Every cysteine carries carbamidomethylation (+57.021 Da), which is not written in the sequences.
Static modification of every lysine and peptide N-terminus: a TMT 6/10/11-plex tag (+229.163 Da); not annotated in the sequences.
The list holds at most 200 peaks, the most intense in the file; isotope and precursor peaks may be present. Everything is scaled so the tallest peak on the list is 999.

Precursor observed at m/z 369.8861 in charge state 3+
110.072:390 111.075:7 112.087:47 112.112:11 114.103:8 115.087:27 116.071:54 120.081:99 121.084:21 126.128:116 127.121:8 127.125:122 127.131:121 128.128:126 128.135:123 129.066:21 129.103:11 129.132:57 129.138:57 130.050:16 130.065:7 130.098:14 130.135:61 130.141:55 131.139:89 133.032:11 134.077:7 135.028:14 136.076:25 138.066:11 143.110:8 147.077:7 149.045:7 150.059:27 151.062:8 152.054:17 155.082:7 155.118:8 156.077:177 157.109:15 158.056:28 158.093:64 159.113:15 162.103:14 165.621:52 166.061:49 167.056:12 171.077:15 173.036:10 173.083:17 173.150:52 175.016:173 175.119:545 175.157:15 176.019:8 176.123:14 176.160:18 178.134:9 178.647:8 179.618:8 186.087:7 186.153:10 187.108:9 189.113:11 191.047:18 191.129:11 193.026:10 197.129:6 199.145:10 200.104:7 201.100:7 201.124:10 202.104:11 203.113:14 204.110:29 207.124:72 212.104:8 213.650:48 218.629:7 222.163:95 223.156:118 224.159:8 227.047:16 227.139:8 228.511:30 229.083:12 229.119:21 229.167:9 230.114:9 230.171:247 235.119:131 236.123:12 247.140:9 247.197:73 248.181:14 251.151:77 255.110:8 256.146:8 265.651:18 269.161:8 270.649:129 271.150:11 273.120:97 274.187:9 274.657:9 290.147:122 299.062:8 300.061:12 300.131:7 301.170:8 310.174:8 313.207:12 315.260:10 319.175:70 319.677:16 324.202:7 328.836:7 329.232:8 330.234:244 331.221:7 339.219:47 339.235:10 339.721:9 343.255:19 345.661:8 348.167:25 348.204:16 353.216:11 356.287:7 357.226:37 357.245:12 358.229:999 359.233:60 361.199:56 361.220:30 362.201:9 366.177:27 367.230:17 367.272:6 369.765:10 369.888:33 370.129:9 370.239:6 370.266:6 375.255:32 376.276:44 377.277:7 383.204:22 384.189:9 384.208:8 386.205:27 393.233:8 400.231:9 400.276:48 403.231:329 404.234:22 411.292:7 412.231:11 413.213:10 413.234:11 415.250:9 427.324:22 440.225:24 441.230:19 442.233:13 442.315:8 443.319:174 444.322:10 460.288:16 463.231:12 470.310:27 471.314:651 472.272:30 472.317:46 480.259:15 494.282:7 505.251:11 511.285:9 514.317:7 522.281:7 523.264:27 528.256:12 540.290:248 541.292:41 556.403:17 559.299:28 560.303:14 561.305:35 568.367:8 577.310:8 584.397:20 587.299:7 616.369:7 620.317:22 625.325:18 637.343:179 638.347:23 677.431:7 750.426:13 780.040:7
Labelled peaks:
ion	m/z
imm. H	110.072
imm. H+i	111.075
imm. R-17	112.087
tag reporter	126.128
tag reporter	127.121
tag reporter	127.125
tag reporter	127.131
tag reporter	128.128
tag reporter	128.135
tag reporter	129.132
tag reporter	129.138
tag reporter	130.135
tag reporter	130.141
tag reporter	131.139
y1-18	157.109
y1-17	158.093
y1	175.119
y1+i	176.123
internal ID-28	201.124
internal PH-28	207.124
internal HI-28	223.156
internal HI-28+i	224.159
internal ID	229.119
tag ion	230.171
internal PH	235.119
internal PH+i	236.123
internal HI	251.151
y4^2	270.649
y4^2+i	271.150
y2-17	273.120
y2	290.147
y5-18^2	310.174
y5^2	319.175
y5^2+i	319.677
a1	330.234
internal IPH	348.204
b4^2	353.216
b1	358.229
b1+i	359.233
internal HID	366.177
p^3	369.888
y3-17	386.205
y3	403.231
y3+i	404.234
a2	443.319
a2+i	444.322
internal PHID	463.231
b2	471.314
b2+i	472.317
y4-18	522.281
y4-17	523.264
y4	540.290
y4+i	541.292
b3	568.367
y5-17	620.317
y5	637.343
y5+i	638.347
y6	750.426
Best match: QIPHIDR 0.99
Modifications: only the fixed ones
Formula: C46[13C]4H83N14[15N]O13
Theoretical neutral mass: 1106.6399 Da
Mass error: -3.1 ppm
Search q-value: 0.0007
Taxon: Saccharomyces cerevisiae
Order not shown by the fragments: none

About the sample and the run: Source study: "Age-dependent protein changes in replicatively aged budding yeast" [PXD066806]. The sample was prepared from Saccharomyces cerevisiae. The study asks which nuclear proteins change in abundance in the earliest stages of replicative aging in budding yeast. Nuclei from young daughter cells (about 0-2 generations) and moderately aged mother cells (about 6-7 generations) from mini-chemostat aging devices were compared by TMT proteomics, with 5 biological replicates per group multiplexed together. Sample details: strain: BY4743 (diploid); material: isolated nuclei. The sample was digested using trypsin. Instrument = Q Exactive.